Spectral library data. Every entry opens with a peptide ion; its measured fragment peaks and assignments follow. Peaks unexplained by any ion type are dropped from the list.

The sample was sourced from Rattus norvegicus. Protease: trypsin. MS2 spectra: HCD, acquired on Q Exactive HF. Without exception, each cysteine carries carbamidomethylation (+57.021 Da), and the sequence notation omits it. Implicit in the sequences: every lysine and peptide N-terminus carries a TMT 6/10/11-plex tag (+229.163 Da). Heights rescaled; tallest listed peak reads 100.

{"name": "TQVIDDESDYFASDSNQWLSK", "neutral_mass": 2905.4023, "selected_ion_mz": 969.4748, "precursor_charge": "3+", "mz": [120.081, 136.076, 159.092, 203.067, 230.171, 360.104, 376.276, 459.278, 463.309, 558.345, 576.393, 671.430, 762.471, 786.461, 873.509, 890.537, 901.486, 1004.577, 1030.526, 1091.603, 1117.558, 1206.632, 1232.586, 1276.643, 1293.666, 1364.702, 1395.651, 1542.721, 1613.755], "abundance": [35, 72, 7, 6, 19, 7, 43, 7, 100, 22, 72, 34, 55, 20, 6, 10, 19, 9, 14, 12, 7, 9, 59, 6, 16, 11, 25, 13, 11], "assignment": ["immonium F", "immonium Y", "immonium W", "int(SD)", "cleaved tag", "int(DDE)", "y1", "b2", "y2", "b3", "y3", "b4", "y4", "b5", "y5-NH3", "y5", "b6", "y6", "b7", "y7", "b8", "y8", "b9", "y9-NH3", "y9", "y10", "b10", "b11", "b12"]}
Estimated probability: 99%

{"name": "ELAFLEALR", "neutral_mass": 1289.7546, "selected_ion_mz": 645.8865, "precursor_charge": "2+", "mz": [102.056, 120.081, 158.093, 175.119, 230.170, 271.178, 331.219, 359.210, 359.244, 472.297, 543.335, 690.401, 803.486, 819.472, 932.539, 1003.573], "abundance": [8, 100, 6, 45, 78, 6, 8, 7, 13, 12, 21, 19, 10, 8, 31, 19], "assignment": ["immonium E", "immonium F", "y1-NH3", "y1", "cleaved tag", "y2-NH3", "a1", "b1", "y3", "b2", "b3", "b4", "b5", "y7", "b6", "b7"]}
Estimated probability: 99%

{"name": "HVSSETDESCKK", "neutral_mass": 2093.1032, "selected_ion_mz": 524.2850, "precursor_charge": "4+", "mz": [102.055, 110.072, 230.171, 233.654, 268.164, 277.167, 311.679, 320.685, 367.229, 367.272, 376.200, 376.276, 447.286, 466.300, 490.803, 546.320, 553.330, 555.326, 612.838, 640.366, 663.363, 718.881, 719.374, 727.884, 769.407, 771.398, 771.903, 814.919], "abundance": [25, 28, 53, 11, 19, 44, 22, 22, 100, 11, 11, 76, 32, 33, 71, 16, 25, 50, 75, 17, 70, 12, 11, 14, 22, 16, 18, 11], "assignment": ["immonium E", "immonium H", "cleaved tag", "b2++", "b3-H2O++", "b3++", "b4-H2O++", "b4++", "b1", "y2++", "b5-H2O++", "y1", "y3++", "b2", "y4++", "y5-H2O++", "b3", "y5++", "y6++", "b4", "y7++", "y8-H2O++", "y8-NH3++", "y8++", "b5", "y9++", "y9++ isotope", "y10++"]}
Estimated probability: 99%

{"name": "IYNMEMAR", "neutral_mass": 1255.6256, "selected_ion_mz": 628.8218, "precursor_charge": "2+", "mz": [102.055, 104.053, 112.087, 136.076, 158.092, 175.119, 229.128, 230.171, 315.260, 343.252, 377.196, 619.816, 620.349, 751.393, 880.446, 914.384, 1011.495, 1082.502], "abundance": [12, 17, 8, 21, 12, 65, 7, 100, 21, 31, 13, 9, 13, 9, 24, 21, 10, 7], "assignment": ["immonium E", "immonium M", "immonium R-NH3", "immonium Y", "y1-NH3", "y1", "y2-NH3", "cleaved tag", "a1", "b1", "y3", "p-H2O++", "b3", "b4", "b5", "y7", "b6", "b7"]}
Estimated probability: 99%

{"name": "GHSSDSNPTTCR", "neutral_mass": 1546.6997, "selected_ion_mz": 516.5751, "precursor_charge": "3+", "mz": [110.072, 175.120, 212.630, 230.171, 247.141, 317.652, 348.168, 357.174, 391.689, 400.693, 424.249, 436.198, 448.709, 449.207, 511.285, 537.242, 617.273, 634.297, 713.341, 748.336, 835.358, 897.380, 914.417], "abundance": [15, 37, 10, 16, 10, 36, 11, 38, 20, 13, 33, 14, 8, 10, 14, 32, 9, 100, 16, 9, 11, 12, 18], "assignment": ["immonium H", "y1", "b2++", "cleaved tag", "b3-H2O++", "y5++", "b5-H2O++", "b5++", "b6-H2O++", "b6++", "b2", "y3", "b7-H2O++", "b7-NH3++", "b3", "y4", "y5-NH3", "y5", "b5", "y6", "y7", "b7-NH3", "b7"]}
Estimated probability: 99%